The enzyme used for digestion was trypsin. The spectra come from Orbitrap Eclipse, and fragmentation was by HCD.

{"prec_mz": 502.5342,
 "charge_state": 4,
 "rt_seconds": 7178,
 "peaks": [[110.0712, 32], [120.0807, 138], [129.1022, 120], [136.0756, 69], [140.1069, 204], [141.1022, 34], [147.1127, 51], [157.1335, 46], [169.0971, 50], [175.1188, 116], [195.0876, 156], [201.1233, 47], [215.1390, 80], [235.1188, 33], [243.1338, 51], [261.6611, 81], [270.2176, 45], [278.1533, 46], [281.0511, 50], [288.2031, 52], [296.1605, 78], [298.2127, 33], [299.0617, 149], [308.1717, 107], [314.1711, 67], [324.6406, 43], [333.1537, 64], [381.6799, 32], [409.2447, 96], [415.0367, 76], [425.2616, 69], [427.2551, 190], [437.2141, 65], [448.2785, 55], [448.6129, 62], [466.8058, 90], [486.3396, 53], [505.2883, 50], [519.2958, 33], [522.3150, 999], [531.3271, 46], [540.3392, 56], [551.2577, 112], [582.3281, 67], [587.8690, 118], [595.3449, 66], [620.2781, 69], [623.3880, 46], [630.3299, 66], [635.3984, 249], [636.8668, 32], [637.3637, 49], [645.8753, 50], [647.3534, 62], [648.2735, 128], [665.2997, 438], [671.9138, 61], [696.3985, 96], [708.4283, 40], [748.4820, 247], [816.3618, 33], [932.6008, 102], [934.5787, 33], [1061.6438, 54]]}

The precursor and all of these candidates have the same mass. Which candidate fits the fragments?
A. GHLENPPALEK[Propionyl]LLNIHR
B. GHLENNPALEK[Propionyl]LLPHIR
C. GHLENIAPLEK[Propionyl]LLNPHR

The answer is B.

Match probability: 90%
Peaks accounted for: y1 (175.1188); y2 (288.2031); y3 (425.2616); y4 (522.3150); y4 2+ (261.6611); y5 (635.3984); y6 (748.4820); y7 (932.6008); y7 2+ (466.8058); y8 (1061.6438); y8 2+ (531.3271); y9 2+ (587.8690); y10 2+ (623.3880); y11 2+ (671.9138); y11 3+ (448.2785); b2 (195.0876); b3 (308.1717); b4 (437.2141); b5 (551.2577); b6 (665.2997); b6 2+ (333.1537); b7 2+ (381.6799); y4-NH3 (505.2883); b6-NH3 (648.2735); b6-NH3 2+ (324.6406); b8-NH3 (816.3618); PA-CO internal (141.1022); PA internal (169.0971); LE-CO internal (215.1390); PH internal (235.1188); LE internal (243.1338); K[Propionyl]L-CO internal (270.2176); EK[Propionyl]-H2O internal (296.1605); K[Propionyl]L internal (298.2127); EK[Propionyl] internal (314.1711); LEK[Propionyl]-H2O internal (409.2447); LEK[Propionyl] internal (427.2551); LEK[Propionyl]L internal (540.3392); PALEK[Propionyl] internal (595.3449); PALEK[Propionyl]L internal (708.4283); H immonium (110.0712); y11 3+ M+1 (448.6129)